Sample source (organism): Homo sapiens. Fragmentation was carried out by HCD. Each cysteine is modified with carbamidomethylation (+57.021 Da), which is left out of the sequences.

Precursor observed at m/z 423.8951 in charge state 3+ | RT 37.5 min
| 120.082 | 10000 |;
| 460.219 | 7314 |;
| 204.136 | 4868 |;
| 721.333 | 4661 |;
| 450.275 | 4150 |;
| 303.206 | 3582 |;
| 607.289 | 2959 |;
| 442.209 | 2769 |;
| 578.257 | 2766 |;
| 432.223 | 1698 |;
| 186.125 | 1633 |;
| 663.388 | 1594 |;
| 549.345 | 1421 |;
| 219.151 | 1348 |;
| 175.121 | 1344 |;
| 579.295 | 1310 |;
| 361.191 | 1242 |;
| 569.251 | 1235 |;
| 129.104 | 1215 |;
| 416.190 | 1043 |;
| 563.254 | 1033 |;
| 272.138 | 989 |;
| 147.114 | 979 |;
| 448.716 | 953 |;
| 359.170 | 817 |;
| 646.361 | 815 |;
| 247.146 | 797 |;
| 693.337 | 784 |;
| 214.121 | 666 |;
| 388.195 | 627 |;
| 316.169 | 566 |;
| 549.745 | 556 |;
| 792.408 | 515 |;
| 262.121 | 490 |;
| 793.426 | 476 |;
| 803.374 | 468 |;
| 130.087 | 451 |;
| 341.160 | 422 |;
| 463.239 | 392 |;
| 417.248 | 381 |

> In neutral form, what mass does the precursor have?
1268.663 Da, found by subtracting 1.00728 from the m/z and multiplying the difference by 3.

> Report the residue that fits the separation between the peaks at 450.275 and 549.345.
They sit 99.070 apart, and that matches valine (V) (residue mass 99.068).

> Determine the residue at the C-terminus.
Lysine (K)

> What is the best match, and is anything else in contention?
- RDSTFNVFVGK (99%)

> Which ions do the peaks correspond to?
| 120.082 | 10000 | Imm-F;
| 460.219 | 7314 | b4;
| 204.136 | 4868 | y2;
| 721.333 | 4661 | b6;
| 450.275 | 4150 | y4;
| 303.206 | 3582 | y3;
| 607.289 | 2959 | b5;
| 442.209 | 2769 | b4-H2O;
| 578.257 | 2766 | none;
| 432.223 | 1698 | a4;
| 186.125 | 1633 | y2-H2O;
| 663.388 | 1594 | y6;
| 549.345 | 1421 | y5;
| 219.151 | 1348 | VF-CO internal;
| 175.121 | 1344 | none;
| 579.295 | 1310 | a5;
| 361.191 | 1242 | FNV internal;
| 569.251 | 1235 | none;
| 129.104 | 1215 | y1-H2O;
| 416.190 | 1043 | none;
| 563.254 | 1033 | none;
| 272.138 | 989 | b2;
| 147.114 | 979 | y1;
| 448.716 | 953 | none;
| 359.170 | 817 | b3;
| 646.361 | 815 | y6-NH3;
| 247.146 | 797 | VF internal;
| 693.337 | 784 | a6;
| 214.121 | 666 | NV internal;
| 388.195 | 627 | none;
| 316.169 | 566 | none;
| 549.745 | 556 | none;
| 792.408 | 515 | none;
| 262.121 | 490 | FN internal;
| 793.426 | 476 | y7-NH3;
| 803.374 | 468 | b7-NH3;
| 130.087 | 451 | y1-NH3;
| 341.160 | 422 | b3-H2O;
| 463.239 | 392 | none;
| 417.248 | 381 | none

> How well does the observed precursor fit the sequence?
Theoretical m/z 423.8911; mass error +9.5 ppm.